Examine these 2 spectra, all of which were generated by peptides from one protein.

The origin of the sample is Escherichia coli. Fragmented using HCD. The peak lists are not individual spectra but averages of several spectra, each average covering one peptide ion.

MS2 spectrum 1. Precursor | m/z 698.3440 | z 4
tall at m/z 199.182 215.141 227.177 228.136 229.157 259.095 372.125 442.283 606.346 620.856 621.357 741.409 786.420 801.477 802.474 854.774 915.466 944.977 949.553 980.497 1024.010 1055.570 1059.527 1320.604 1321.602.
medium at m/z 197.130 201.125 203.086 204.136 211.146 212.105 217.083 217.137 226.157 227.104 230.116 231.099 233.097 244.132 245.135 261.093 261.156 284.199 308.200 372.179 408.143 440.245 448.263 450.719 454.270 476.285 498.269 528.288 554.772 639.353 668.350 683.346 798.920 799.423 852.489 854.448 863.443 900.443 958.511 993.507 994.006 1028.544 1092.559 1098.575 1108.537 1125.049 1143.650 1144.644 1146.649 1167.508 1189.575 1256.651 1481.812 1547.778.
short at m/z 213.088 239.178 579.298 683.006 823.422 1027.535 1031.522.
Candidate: GLIEEMASAYEDPKEVIEFYSKNK, very strong
Peak annotations: 261.16 y2; 476.29 y4; 639.35 y5; 786.42 y6; 915.47 y7; 1028.54 y8; 1256.65 y10; 1481.81 y12; 741.41 y12++; 798.92 y13++; 863.44 y14++; 944.98 y15++; 980.50 y16++; 1024.01 y17++; 683.01 y17+++; 1059.53 y18++; 1125.05 y19++; 1189.58 y20++; 284.20 b3; 244.13 y2-NH3; 854.45 y14-H2O++; 212.11 internal-ASA-H2O; 230.12 internal-ASA; 372.18 internal-IEE; 408.14 internal-YED; 454.27 internal-PKEV; 683.35 y17+++ iso1; 799.42 y13++ iso1

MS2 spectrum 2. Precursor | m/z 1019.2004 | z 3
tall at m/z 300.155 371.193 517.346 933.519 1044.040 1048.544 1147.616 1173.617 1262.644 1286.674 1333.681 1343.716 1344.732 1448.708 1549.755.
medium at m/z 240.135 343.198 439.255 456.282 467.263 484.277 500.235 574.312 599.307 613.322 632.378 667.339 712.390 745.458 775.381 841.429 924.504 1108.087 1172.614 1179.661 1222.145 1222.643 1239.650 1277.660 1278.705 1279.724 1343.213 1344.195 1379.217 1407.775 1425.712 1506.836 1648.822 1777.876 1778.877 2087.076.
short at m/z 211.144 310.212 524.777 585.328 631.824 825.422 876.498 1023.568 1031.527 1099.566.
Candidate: GLEAIEVEKPIVEVTDADVDGMLDTLRK, very strong
Peak annotations: 517.35 y4; 632.38 y5; 745.46 y6; 876.50 y7; 933.52 y8; 467.26 y8++; 1048.54 y9; 524.78 y9++; 1147.62 y10; 574.31 y10++; 1262.64 y11; 631.82 y11++; 1333.68 y12; 667.34 y12++; 1448.71 y13; 1549.76 y14; 775.38 y14++; 1648.82 y15; 1777.88 y16; 2087.08 y19; 1044.04 y19++; 1108.09 y20++; 1172.61 y21++; 1222.15 y22++; 1286.67 y23++; 1343.21 y24++; 300.16 b3; 371.19 b4; 484.28 b5; 613.32 b6; 712.39 b7; 841.43 b8; 1179.66 b11; 1407.78 b13; 1506.84 b14; 1031.53 y9-NH3; 1099.57 y20-NH3++; 1277.66 y23-H2O++; 343.20 a4; 456.28 a5; 585.33 a6; 211.14 internal-PI; 310.21 internal-PIV; 439.26 internal-PIVE; 1222.64 y22++ iso1; 1778.88 y16 iso1

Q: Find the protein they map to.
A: Trigger factor (tig, P0A850).

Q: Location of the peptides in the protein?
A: GLEAIEVEKPIVEVTDADVDGMLDTLRK (119-146), GLIEEMASAYEDPKEVIEFYSKNK (369-392).

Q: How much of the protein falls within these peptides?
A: A total of 52 of 432 residues (12%).